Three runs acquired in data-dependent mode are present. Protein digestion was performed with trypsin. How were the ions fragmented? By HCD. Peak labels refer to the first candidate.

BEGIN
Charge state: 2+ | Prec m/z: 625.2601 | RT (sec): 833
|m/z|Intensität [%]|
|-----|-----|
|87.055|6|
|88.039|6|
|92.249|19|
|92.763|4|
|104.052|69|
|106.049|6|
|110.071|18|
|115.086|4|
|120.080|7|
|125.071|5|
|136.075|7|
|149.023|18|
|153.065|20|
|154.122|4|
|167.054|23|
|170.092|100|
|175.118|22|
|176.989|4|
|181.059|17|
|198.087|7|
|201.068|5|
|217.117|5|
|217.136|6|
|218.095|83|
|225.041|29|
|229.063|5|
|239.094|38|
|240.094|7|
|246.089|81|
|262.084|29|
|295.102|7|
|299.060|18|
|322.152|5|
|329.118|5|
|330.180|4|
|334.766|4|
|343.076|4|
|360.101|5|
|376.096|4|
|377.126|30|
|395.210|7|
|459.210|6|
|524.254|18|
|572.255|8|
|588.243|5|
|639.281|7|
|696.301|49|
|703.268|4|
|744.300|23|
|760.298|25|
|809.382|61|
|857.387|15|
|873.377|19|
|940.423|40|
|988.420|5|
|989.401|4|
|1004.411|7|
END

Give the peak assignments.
{"175.12": "y1", "322.15": "y2", "459.21": "y3", "703.27": "y5", "760.30": "y6", "873.38": "y7", "1004.41": "y8", "246.09": "b2", "377.13": "b3", "395.21": "y3-CH4SO", "524.25": "y4-CH4SO", "639.28": "y5-CH4SO", "696.30": "y6-CH4SO", "809.38": "y7-CH4SO", "940.42": "y8-CH4SO", "229.06": "b2-NH3", "360.10": "b3-NH3", "87.06": "a1", "218.10": "a2", "88.04": "D immonium", "104.05": "M immonium", "110.07": "H immonium"}

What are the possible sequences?
NMMLGDEHM(ox)R - 99%

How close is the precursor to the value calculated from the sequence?
Expected m/z 625.2598; deviation +0.6 ppm.

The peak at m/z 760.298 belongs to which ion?
The ion at m/z 760.298 is y6, corresponding to the last 6 residues (GDEHMR), charge 1+.